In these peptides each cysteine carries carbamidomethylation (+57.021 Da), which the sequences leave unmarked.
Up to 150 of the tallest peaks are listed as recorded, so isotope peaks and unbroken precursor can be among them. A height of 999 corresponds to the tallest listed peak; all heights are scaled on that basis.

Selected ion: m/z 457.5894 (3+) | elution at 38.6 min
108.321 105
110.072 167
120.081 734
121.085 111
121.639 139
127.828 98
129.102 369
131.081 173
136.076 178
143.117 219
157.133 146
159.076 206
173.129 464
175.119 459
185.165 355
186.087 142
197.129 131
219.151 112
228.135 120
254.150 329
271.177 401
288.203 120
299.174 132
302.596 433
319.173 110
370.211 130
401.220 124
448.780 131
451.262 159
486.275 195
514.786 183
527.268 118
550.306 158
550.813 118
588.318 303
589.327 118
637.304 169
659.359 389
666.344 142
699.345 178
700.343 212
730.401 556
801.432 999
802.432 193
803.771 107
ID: ASIAGGIAAAHYIR
Confidence: almost certain
Modifications: none; Chemical formula: C61H99N19O17; Monoisotopic mass: 1369.7466 Da; Precursor error: -0.2 ppm; Backbone bonds with an ion: 11 of 13
Interpreted peaks: [(110.072, "H immonium"), (131.081, "a(2)"), (136.076, "Y immonium"), (159.076, "b(2)"), (175.119, "y(1)"), (186.087, "int. AGG"), (228.135, "int. GGI"), (254.150, "b(3)-18"), (271.177, "y(2)-17"), (288.203, "y(2)"), (401.220, "y(7)^2+"), (451.262, "y(3)"), (486.275, "y(9)^2+"), (514.786, "y(10)^2+"), (550.306, "y(11)^2+"), (550.813, "y(11)^2+ isotope"), (588.318, "y(4)"), (589.327, "y(4) isotope"), (659.359, "y(5)"), (730.401, "y(6)"), (801.432, "y(7)"), (802.432, "y(7) isotope")]

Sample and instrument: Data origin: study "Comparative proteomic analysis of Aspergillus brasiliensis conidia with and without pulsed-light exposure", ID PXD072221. Species: Aspergillus brasiliensis CBS 101740. Sample details: strain: CBS 101740; material: conidia; treatment: untreated control; dose: 0 J/cm2. The proteins underwent trypsin digestion. Measured on Q Exactive HF.